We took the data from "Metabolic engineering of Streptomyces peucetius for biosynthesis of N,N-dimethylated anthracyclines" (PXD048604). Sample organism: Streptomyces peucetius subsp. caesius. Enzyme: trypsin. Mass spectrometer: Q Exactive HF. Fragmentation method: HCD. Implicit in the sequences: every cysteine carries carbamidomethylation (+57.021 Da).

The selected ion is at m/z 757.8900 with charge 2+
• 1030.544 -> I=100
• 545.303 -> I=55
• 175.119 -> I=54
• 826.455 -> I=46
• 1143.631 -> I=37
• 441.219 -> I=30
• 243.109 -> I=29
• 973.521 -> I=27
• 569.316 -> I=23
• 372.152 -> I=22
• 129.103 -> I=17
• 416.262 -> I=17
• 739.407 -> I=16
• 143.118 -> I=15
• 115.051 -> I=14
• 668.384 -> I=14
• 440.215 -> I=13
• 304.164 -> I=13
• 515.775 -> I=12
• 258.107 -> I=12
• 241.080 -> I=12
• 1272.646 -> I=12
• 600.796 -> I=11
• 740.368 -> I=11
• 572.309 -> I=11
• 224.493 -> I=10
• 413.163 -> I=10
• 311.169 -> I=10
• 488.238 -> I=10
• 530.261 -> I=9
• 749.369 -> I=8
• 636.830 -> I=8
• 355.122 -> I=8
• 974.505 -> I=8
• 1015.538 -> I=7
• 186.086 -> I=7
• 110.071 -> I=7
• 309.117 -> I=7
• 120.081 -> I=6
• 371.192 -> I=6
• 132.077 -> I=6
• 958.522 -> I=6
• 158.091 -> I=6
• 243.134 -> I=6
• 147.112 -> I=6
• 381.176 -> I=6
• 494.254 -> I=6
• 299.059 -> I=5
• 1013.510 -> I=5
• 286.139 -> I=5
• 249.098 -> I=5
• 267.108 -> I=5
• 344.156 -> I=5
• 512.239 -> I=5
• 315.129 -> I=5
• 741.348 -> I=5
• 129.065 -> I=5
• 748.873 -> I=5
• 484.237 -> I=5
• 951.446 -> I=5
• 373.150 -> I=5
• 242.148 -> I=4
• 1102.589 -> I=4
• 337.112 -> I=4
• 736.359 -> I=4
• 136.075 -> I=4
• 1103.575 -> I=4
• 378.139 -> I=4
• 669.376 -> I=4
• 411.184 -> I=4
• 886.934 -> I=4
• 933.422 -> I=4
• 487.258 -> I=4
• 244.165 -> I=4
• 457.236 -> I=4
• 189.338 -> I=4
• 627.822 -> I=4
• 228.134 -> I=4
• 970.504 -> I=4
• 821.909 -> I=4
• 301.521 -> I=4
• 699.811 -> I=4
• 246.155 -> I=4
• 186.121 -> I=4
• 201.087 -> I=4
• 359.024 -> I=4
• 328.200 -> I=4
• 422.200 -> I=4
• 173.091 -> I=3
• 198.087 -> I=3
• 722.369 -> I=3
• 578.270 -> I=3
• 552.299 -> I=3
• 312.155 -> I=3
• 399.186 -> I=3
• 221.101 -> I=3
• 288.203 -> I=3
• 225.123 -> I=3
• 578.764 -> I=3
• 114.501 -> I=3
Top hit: GGQELGFSAVKHER (very high, 99%)
Chemical formula: C65H103N21O21
Intensity explained: 54%
Backbone bonds with an ion: 11 of 13
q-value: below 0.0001
Observed mass: 1513.765 Da
Order not shown by the fragments: S8-A9
Identified fragments:
H immonium 110.07
b2+ 115.05
F immonium 120.08
y1-NH3+ 158.09
y1+ 175.12
int. GQ 186.09
int. EL-H2O 225.12
b3+ 243.11
int. EL 243.13
int. HE-H2O 249.10
int. QE 258.11
int. HE 267.11
y2+ 304.16
int. GQE 315.13
a4+ 344.16
b4-NH3+ 355.12
int. QEL 371.19
b4+ 372.15
y3+ 441.22
y8++ 487.26
y9++ 515.78
y4+ 569.32
y10++ 572.31
y11++ 636.83
y5+ 668.38
p-H2O++ 748.87
p-NH3++ 749.37
y7+ 826.46
y8+ 973.52
y9-NH3+ 1013.51
y9+ 1030.54
y10+ 1143.63